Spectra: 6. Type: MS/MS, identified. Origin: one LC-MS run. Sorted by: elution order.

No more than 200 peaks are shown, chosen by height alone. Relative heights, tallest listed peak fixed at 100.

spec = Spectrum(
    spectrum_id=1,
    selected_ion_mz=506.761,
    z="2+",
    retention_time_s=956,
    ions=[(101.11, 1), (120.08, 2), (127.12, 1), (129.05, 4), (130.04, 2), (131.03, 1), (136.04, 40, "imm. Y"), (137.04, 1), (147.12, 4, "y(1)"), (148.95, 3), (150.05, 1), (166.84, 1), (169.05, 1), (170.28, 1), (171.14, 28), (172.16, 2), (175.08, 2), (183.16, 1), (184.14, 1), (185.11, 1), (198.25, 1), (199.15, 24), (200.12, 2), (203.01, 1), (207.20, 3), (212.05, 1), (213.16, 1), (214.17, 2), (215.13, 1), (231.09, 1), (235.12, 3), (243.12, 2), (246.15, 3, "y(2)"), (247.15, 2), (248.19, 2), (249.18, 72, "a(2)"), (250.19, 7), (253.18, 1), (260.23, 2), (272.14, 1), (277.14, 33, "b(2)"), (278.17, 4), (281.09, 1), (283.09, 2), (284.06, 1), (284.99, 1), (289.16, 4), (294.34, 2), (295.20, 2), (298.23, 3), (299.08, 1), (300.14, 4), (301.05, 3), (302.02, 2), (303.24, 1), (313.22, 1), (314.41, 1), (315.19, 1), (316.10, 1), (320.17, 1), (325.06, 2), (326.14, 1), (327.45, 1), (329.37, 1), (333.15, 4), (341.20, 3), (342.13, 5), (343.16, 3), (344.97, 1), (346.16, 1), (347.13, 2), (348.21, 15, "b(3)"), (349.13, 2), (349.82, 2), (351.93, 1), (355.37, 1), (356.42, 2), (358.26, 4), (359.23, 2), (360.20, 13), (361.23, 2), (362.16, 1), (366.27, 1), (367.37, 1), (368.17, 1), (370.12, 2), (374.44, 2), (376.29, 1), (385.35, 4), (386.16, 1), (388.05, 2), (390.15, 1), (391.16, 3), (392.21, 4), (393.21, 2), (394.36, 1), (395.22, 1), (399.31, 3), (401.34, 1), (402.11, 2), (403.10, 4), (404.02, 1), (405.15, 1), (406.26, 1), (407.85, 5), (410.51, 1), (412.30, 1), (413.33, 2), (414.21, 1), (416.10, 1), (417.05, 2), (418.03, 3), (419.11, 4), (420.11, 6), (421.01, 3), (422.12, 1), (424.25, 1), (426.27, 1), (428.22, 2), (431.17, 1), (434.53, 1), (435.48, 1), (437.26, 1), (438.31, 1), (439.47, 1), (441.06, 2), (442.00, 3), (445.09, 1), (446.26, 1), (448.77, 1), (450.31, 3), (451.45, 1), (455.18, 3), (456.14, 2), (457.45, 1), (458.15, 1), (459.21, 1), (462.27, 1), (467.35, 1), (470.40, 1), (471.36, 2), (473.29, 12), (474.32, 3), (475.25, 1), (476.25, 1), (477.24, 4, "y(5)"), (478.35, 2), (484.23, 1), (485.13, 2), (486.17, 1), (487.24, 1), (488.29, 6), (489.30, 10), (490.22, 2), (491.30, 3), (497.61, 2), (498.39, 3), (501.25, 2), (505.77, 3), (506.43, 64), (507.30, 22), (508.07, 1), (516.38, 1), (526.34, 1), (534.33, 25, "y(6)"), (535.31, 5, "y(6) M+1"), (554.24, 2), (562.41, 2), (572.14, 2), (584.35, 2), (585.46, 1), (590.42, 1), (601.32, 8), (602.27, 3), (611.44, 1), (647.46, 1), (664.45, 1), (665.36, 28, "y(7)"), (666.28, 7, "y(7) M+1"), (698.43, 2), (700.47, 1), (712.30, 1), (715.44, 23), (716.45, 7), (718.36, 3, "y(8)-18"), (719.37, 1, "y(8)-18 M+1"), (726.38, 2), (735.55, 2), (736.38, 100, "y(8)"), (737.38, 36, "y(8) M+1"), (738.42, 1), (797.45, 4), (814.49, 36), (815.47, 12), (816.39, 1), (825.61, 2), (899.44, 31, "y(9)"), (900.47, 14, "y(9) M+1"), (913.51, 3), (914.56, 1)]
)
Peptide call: IYAMGGSSVK
Reliability: 0.99
PTMs: none; From protein: Kelch repeat protein (Ccel_0108, B8I4E2); Protein positions: 152-161

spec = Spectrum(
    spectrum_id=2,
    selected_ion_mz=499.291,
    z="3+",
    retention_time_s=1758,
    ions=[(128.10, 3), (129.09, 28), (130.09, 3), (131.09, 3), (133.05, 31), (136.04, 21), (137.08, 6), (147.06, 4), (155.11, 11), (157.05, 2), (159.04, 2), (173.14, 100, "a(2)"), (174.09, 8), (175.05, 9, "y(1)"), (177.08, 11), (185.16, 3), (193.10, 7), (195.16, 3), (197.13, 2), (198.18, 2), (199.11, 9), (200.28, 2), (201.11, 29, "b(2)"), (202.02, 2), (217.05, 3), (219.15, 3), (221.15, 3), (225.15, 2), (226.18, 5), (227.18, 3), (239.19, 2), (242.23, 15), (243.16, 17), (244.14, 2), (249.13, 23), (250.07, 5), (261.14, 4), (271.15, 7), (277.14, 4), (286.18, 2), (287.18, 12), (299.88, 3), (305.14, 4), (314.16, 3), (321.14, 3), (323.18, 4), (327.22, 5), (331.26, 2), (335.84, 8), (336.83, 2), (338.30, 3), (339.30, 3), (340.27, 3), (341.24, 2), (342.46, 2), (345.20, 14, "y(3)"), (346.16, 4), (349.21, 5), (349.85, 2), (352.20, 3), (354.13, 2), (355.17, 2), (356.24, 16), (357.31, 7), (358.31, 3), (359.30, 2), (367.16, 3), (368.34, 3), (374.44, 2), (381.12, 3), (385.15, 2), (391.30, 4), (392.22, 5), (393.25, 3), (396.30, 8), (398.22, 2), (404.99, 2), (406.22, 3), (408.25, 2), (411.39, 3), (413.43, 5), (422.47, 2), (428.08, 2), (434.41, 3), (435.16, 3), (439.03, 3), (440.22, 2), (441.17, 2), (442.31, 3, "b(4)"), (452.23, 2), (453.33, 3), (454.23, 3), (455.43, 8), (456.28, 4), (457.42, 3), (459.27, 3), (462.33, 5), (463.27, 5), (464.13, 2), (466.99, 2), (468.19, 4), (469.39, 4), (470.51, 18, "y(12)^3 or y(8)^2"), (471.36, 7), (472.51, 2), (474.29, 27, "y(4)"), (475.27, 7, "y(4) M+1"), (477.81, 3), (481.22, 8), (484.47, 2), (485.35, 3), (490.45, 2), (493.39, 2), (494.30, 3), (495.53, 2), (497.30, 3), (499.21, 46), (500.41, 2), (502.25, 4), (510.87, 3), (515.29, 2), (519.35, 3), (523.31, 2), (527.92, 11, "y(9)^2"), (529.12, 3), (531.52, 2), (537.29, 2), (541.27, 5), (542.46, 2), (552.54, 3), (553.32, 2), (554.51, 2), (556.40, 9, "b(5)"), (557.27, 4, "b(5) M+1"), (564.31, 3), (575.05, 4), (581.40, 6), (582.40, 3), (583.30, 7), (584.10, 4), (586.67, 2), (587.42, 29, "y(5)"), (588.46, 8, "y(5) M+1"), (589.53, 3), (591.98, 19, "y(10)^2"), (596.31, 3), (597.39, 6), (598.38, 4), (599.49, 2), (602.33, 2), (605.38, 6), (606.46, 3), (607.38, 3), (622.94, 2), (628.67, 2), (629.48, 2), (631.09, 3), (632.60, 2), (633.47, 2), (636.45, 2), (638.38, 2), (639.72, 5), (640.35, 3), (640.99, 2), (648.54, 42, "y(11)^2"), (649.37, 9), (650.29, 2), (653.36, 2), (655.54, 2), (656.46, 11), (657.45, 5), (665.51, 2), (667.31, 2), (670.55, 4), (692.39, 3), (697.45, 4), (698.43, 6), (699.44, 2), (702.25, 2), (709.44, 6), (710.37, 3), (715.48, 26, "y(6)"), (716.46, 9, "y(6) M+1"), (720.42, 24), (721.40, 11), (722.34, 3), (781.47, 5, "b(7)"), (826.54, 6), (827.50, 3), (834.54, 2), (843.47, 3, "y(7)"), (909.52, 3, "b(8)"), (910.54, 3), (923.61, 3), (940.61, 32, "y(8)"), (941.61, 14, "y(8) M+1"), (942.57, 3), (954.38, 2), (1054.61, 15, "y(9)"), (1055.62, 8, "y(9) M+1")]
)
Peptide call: SLLKNPQQIEGIR
Reliability: 0.99
PTMs: none; From protein: Methionine aminopeptidase (map, B8I1L6); Protein positions: 24-36

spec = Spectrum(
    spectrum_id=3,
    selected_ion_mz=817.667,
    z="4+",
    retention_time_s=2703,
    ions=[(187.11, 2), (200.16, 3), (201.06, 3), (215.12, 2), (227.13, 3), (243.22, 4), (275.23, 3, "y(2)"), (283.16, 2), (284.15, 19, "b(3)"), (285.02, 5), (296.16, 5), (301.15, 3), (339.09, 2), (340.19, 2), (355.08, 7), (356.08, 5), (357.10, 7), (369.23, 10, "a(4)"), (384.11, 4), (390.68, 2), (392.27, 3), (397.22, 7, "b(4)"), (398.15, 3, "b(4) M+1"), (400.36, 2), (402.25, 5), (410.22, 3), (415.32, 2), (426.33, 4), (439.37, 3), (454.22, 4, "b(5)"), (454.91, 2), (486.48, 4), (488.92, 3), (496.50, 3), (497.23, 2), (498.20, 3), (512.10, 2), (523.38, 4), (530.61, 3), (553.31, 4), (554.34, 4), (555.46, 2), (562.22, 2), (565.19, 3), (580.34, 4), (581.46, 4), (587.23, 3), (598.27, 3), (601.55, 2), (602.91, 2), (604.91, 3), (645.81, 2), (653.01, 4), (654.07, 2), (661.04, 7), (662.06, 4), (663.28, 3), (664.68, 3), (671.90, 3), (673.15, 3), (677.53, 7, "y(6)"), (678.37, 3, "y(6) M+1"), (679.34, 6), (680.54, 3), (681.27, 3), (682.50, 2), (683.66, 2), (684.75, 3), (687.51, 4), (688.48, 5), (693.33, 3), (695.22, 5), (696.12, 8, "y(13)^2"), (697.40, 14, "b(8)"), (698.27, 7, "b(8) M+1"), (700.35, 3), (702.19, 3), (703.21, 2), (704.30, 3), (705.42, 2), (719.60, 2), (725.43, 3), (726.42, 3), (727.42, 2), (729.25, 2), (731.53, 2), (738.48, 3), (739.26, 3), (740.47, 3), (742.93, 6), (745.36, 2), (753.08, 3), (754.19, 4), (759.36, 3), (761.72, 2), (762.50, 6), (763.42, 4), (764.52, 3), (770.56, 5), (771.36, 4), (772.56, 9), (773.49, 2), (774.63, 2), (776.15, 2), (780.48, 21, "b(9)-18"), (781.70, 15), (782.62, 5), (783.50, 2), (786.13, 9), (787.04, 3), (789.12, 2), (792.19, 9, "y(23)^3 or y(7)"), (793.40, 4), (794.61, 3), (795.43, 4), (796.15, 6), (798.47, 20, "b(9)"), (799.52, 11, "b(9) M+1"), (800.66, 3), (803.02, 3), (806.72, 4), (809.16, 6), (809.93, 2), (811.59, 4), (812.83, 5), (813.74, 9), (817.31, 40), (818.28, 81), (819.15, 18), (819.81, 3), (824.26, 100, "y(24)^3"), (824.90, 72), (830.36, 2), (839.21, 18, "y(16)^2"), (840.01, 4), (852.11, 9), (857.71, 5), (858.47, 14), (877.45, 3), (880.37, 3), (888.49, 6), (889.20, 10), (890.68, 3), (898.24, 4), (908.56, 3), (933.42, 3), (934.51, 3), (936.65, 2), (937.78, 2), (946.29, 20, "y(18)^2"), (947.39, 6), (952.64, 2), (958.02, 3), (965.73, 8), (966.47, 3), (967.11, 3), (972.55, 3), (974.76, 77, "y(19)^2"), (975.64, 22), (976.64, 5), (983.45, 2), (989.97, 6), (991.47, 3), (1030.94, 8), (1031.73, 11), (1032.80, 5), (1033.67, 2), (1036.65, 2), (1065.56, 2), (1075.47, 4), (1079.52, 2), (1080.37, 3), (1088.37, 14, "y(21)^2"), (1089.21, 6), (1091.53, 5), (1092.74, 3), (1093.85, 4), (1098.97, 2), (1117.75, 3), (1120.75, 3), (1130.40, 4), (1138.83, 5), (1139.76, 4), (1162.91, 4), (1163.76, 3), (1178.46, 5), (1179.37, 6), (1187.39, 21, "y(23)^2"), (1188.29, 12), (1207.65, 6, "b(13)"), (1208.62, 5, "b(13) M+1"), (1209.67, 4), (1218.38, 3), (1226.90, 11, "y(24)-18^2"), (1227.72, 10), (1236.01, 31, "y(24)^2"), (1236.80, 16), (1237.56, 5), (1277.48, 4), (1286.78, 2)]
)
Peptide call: GPEIGGSVTPPTNLGDVNGDGNKDALDFAALKK
Reliability: 0.99
PTMs: none; From protein: Glucanase (Ccel_0732, B8I7V4); Protein positions: 812-844

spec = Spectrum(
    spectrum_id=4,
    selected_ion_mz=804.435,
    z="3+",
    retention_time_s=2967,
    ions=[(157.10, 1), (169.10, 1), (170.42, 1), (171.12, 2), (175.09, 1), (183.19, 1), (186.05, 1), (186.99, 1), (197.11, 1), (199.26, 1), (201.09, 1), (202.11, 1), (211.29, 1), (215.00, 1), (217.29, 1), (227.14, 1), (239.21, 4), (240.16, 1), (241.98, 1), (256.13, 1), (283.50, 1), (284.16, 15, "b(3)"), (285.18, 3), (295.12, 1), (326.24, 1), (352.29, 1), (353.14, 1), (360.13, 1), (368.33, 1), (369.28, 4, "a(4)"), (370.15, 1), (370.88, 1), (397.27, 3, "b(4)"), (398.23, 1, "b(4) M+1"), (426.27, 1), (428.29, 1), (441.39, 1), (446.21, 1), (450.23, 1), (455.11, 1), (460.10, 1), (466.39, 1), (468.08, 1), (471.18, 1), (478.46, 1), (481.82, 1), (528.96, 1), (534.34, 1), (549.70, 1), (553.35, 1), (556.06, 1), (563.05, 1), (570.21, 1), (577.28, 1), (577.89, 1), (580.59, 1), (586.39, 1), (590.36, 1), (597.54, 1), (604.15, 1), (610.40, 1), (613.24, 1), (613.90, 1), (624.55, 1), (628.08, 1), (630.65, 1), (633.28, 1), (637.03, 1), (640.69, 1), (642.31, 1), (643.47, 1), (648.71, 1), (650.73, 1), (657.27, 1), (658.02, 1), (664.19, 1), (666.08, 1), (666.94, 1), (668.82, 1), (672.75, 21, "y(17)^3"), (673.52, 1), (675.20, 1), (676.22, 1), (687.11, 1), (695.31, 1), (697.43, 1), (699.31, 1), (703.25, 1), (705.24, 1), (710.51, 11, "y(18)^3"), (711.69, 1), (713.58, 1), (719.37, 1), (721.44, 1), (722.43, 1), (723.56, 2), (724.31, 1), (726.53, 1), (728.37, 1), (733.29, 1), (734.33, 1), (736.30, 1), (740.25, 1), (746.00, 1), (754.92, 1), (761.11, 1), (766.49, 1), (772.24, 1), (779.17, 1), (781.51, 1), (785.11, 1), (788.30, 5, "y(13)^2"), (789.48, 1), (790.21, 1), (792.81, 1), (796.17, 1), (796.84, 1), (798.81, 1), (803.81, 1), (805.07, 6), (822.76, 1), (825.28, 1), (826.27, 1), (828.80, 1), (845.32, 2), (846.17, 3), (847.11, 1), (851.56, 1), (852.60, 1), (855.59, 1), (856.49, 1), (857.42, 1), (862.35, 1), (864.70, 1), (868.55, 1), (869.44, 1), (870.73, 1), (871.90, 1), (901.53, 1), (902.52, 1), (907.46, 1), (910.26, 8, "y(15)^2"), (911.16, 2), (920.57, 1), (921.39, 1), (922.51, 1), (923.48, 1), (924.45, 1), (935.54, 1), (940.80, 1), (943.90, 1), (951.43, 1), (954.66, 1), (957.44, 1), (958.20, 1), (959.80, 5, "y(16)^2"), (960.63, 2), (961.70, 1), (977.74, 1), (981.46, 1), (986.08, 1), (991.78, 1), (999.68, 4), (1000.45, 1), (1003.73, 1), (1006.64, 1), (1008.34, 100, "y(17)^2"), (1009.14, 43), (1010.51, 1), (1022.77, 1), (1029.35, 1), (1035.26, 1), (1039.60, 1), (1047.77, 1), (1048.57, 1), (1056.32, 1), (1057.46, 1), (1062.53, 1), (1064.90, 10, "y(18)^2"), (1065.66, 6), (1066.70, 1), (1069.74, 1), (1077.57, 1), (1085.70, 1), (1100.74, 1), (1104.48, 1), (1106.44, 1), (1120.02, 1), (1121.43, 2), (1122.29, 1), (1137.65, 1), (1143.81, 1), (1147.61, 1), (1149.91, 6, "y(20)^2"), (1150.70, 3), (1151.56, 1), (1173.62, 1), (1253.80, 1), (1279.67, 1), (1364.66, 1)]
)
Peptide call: IGILPVEDEYETLAPNRVNIR
Reliability: 0.90
PTMs: none; From protein: DUF4397 domain-containing protein (Ccel_2573, B8I6Q9); Protein positions: 102-122

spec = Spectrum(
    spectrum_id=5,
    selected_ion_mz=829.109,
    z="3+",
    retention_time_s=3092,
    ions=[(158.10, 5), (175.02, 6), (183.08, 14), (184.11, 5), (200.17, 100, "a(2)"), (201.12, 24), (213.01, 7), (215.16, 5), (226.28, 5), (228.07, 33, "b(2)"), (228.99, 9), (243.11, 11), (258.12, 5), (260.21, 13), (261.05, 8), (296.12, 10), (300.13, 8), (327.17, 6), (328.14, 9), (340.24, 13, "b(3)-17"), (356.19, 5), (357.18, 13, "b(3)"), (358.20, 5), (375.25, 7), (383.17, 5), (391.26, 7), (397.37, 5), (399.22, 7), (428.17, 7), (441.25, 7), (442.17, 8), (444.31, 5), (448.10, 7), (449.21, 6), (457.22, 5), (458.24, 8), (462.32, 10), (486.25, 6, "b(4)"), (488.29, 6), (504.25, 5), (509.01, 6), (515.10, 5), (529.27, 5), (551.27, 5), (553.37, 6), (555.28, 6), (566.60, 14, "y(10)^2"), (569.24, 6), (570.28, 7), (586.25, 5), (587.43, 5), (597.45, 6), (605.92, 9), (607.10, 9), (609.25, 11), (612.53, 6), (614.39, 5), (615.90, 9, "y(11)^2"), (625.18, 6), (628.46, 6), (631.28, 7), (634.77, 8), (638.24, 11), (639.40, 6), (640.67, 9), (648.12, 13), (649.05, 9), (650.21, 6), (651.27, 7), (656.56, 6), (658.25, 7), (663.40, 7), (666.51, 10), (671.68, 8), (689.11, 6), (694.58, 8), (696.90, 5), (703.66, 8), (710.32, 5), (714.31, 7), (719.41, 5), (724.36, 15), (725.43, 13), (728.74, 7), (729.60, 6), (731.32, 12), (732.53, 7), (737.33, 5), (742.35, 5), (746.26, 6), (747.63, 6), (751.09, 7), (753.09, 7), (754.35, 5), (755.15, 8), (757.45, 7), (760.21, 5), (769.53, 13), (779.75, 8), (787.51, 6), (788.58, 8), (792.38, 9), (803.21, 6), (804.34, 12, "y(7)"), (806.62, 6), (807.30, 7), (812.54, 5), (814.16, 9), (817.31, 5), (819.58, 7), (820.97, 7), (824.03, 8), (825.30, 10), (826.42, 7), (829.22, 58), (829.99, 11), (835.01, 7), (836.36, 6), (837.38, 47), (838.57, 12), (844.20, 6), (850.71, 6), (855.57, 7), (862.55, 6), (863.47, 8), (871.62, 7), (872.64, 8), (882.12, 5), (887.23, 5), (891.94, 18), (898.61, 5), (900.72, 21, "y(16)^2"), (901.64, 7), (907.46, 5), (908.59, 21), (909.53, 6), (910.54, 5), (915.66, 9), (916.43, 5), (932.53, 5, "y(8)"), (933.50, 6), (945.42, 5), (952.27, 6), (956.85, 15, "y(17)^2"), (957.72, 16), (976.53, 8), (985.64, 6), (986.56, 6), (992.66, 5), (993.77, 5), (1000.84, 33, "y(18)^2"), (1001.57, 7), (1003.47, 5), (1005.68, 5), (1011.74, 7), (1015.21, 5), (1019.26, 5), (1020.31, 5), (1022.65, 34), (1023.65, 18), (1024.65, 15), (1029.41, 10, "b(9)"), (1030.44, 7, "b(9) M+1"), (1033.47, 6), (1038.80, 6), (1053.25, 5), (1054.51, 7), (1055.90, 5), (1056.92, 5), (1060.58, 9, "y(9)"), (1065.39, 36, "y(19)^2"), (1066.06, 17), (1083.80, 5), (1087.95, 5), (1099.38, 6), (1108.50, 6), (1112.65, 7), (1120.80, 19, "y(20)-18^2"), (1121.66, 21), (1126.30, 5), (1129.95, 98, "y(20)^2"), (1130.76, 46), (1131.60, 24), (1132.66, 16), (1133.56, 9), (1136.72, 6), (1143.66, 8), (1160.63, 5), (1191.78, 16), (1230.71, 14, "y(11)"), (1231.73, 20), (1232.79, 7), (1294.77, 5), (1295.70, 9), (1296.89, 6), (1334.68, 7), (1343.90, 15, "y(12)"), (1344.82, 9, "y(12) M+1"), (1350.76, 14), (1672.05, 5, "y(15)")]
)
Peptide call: NIEESLQNTLIVAQQTGEEIKK
Reliability: 0.98
PTMs: none; From protein: DivIVA family protein (Ccel_0600, B8I757); Protein positions: 62-83

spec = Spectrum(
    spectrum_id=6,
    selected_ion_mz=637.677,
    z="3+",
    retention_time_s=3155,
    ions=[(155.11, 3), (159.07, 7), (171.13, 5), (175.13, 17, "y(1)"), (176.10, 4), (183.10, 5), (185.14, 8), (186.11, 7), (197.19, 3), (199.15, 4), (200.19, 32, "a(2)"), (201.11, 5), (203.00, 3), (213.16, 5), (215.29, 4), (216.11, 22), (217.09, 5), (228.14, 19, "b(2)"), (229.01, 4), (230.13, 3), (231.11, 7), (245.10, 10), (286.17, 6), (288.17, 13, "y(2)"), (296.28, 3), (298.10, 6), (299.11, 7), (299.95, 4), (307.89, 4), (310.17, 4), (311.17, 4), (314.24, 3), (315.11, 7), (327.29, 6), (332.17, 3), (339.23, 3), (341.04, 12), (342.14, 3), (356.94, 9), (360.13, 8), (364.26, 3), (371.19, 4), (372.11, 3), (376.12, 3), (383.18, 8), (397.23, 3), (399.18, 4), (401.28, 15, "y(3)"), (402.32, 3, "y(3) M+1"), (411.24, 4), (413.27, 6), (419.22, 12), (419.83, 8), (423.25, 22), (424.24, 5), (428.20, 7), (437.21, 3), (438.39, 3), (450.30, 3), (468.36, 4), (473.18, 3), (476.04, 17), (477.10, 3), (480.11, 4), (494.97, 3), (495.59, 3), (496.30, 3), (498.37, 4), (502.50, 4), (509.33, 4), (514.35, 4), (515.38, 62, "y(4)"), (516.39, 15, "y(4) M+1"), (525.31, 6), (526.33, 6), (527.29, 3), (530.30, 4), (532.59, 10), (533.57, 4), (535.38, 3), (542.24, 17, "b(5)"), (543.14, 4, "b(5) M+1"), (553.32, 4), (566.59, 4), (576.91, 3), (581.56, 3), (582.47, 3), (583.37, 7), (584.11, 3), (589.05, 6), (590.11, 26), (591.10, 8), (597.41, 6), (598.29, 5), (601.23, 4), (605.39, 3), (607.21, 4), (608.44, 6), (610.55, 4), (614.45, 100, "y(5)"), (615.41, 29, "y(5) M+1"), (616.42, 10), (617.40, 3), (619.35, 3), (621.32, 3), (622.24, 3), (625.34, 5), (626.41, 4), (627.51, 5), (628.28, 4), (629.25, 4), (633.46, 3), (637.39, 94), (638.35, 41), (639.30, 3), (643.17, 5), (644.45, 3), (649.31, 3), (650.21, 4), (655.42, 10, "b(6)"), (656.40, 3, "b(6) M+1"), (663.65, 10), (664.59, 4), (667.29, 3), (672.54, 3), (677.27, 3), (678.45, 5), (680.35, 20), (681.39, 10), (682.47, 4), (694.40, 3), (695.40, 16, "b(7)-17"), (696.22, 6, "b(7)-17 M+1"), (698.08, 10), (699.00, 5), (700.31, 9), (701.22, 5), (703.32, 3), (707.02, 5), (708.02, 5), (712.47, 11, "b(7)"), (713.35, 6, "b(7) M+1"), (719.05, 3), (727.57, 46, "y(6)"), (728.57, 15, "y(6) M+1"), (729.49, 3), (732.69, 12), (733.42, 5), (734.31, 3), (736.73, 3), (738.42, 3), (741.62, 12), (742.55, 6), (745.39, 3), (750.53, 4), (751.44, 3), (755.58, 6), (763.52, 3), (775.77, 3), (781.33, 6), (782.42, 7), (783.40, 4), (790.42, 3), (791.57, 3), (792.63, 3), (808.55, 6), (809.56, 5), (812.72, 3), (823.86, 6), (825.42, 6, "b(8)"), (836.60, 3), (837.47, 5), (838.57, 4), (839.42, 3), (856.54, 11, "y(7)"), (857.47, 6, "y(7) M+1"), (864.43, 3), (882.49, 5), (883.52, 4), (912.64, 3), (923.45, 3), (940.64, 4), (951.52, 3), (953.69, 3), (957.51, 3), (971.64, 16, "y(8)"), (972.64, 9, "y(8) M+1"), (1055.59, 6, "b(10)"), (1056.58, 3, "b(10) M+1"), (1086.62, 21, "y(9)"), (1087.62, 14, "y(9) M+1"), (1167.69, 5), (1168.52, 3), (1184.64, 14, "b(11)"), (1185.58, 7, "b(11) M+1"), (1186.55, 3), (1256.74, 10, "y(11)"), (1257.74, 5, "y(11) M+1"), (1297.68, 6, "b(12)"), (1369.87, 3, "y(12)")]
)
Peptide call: NIANELGLDDEIVNLIR
Reliability: 0.99
PTMs: none; From protein: Aspartokinase (Ccel_0528, B8I6L8); Protein positions: 78-94

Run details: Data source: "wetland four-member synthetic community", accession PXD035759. A four-species synthetic wetland community (cellulolytic fermenter, sulfate reducer, hydrogenotrophic and acetoclastic methanogens) was grown on cellulose for 7 days, with or without daily sulfate addition, to study cross-feeding and the response to sulfate intrusion. Cell pellets lysed in SDS/DTT buffer at 60 °C, TCA/acetone precipitation, filter-aided sample preparation with Trypsin/LysC digestion; 2D-LC-MS/MS, label-free, on an Orbitrap instrument. Sample conditions: organism: Ruminiclostridium cellulolyticum + Desulfovibrio vulgaris + Methanospirillum hungatei + Methanosaeta concilii; strain: H10 + Hildenborough + JF-1 + GP6; material: cells (quad-culture cell pellet); medium: modified VM medium with 10 g/L cellulose. enzyme=trypsin. Measured on LTQ Orbitrap Elite (HCD). Low-resolution MS/MS; allow 0.5 m/z on fragment masses.